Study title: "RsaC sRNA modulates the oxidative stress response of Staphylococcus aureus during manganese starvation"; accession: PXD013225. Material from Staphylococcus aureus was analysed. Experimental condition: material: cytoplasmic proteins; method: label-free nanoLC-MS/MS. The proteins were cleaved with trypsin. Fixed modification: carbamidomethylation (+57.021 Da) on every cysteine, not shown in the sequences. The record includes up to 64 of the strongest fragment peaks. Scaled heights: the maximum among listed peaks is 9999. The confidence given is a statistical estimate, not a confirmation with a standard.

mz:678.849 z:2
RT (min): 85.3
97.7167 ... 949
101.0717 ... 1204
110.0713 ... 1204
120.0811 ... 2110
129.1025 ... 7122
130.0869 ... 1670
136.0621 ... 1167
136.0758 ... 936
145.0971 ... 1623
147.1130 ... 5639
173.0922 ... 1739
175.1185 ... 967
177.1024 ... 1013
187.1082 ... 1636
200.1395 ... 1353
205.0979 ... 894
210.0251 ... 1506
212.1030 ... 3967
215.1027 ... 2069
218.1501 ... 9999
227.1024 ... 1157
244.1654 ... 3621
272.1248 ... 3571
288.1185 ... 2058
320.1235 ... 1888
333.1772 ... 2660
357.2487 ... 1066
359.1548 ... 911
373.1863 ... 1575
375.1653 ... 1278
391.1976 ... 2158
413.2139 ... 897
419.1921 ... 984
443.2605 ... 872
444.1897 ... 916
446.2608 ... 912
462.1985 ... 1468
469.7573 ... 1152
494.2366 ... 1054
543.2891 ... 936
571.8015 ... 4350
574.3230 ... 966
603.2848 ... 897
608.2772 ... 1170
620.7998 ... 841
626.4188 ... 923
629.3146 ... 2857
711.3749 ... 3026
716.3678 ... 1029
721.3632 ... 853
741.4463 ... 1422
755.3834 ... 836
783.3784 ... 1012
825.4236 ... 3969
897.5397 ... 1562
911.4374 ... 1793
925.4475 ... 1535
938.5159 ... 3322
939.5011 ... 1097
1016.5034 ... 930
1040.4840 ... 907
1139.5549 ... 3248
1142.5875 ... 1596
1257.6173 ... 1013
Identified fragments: 218.1501 is y2; 129.1025 is y1-H2O; 147.1130 is y1; 571.8015 is y10^2; 825.4236 is y7; 272.1248 is b3; 1139.5549 is b10; 711.3749 is y6; 629.3146 is y11^2; 333.1772 is y3; 391.1976 is a4; 120.0811 is imm(F); 215.1027 is b2; 320.1235 is internal DGF; 911.4374 is b8; 130.0869 is y1-NH3; 187.1082 is a2; 1142.5875 is y10; 200.1395 is y2-H2O; 101.0717 is imm(Q); 110.0713 is imm(H); 469.7573 is y8^2; 494.2366 is internal HQID; 1257.6173 is y11; 177.1024 is internal GF-CO; 783.3784 is b7; 419.1921 is b4; 574.3230 is y5; 543.2891 is y9^2; 446.2608 is y4; 413.2139 is y7^2; 205.0979 is internal GF; 620.7998 is y11-NH3^2; 755.3834 is a7
Suggested sequence: VDGFLNHQIDAK, 99%
PTMs: none | Backbone bonds with an ion: 11 of 11 | Observed mass: 1355.683 Da